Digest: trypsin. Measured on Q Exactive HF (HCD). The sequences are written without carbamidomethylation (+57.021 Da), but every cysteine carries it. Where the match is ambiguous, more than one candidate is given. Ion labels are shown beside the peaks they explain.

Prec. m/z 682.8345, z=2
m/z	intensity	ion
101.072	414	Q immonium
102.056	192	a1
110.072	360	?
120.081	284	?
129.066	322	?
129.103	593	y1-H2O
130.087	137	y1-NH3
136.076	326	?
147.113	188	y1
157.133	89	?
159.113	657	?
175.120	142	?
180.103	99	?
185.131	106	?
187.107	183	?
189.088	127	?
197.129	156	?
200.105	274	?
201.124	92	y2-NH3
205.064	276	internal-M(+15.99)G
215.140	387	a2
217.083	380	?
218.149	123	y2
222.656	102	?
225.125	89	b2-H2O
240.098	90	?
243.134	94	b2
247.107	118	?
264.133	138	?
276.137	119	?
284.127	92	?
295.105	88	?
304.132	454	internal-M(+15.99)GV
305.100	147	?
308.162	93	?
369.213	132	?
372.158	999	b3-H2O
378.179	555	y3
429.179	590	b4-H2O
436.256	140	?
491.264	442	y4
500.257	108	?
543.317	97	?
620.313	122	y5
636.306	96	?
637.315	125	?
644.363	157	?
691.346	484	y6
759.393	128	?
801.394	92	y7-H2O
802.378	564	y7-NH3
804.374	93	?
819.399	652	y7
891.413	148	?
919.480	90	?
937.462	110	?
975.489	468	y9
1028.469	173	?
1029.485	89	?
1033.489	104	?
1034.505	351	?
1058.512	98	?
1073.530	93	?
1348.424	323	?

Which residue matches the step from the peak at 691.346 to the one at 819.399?
Observed 128.053, residue mass 128.059, matched to glutamine (Q).

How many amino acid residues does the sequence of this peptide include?
12 residues.

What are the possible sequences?
ELM(+15.99)GVQAELCAK
Confidence in the match: 0.99

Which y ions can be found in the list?
y1, y2, y3, y4, y5, y6, y7 and y9.

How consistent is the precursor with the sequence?
With a calculated m/z of 682.8311, the error comes to +5.0 ppm.

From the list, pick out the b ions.
b2.